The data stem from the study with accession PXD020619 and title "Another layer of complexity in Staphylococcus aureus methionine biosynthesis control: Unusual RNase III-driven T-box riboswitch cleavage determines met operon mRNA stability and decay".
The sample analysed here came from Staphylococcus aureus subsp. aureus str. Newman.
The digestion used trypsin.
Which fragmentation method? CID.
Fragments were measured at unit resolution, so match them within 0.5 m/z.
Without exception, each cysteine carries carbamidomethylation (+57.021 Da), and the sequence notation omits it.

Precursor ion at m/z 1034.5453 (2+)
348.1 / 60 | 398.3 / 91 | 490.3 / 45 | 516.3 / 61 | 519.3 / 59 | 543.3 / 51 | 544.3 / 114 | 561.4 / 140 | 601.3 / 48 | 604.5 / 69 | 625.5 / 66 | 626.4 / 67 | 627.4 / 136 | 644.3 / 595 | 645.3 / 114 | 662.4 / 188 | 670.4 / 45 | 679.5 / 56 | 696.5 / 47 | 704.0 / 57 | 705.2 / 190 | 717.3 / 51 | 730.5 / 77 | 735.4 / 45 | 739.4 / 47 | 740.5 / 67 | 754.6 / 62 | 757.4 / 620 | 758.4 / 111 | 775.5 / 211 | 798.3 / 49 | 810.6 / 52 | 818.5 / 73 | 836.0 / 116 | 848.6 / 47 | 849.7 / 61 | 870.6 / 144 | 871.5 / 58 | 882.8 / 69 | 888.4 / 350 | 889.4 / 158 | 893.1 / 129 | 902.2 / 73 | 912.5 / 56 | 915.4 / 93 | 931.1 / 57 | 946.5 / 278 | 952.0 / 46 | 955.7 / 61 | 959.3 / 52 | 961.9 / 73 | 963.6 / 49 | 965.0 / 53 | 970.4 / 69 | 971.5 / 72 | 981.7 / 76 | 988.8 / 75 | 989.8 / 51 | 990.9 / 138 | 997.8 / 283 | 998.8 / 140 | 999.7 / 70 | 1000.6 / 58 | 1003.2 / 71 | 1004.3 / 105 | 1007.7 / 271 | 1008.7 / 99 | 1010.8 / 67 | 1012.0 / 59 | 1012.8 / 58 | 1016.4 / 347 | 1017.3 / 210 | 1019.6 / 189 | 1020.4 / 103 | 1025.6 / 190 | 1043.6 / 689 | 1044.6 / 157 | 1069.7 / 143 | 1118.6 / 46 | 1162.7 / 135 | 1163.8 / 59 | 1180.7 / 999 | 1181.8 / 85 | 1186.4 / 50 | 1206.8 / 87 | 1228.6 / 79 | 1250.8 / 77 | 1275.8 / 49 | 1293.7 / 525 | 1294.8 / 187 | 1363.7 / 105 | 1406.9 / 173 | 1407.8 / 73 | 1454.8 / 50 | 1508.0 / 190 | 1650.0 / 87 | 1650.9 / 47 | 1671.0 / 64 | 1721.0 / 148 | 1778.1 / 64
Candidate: [Delta:H(2)C(2)]-SGLNYTILHPGALTNAAGSGK (prob. 60%) / none of these (prob. 40%)
Fragment matches: 1180.7 (y13+); 1043.6 (y12+); 757.4 (b7-H2O+); 644.3 (b6-H2O+); 1293.7 (y14+); 888.4 (b8+); 946.5 (y11+); 1007.7 (b9-H2O+); 775.5 (b7+); 1508.0 (y16+); 662.4 (b6+); 1294.8 (y14+ iso1); 1406.9 (y15+); 889.4 (b8+ iso1); 1044.6 (y12+ iso1); 1721.0 (b17+); 870.6 (b8-H2O+); 561.4 (b5+); 1162.7 (b11-NH3+ or y13-H2O+); 893.1 (y18++); 836.0 (y17++); 544.3 (b5-NH3+); 1363.7 (b13+); 1008.7 (b9-H2O+ iso1); 398.3 (b4+); 1650.0 (b16+); 1181.8 (y13+ iso1); 1250.8 (b12+); 1407.8 (y15+ iso1); 818.5 (y9+); 604.5 (y7+); 1671.0 (y17+); 754.6 (y16++); 348.1 (y4+); 704.0 (y15++); 543.3 (b5-H2O+); 1275.8 (y14-H2O+); 1650.9 (b16+ iso1); 490.3 (y6+)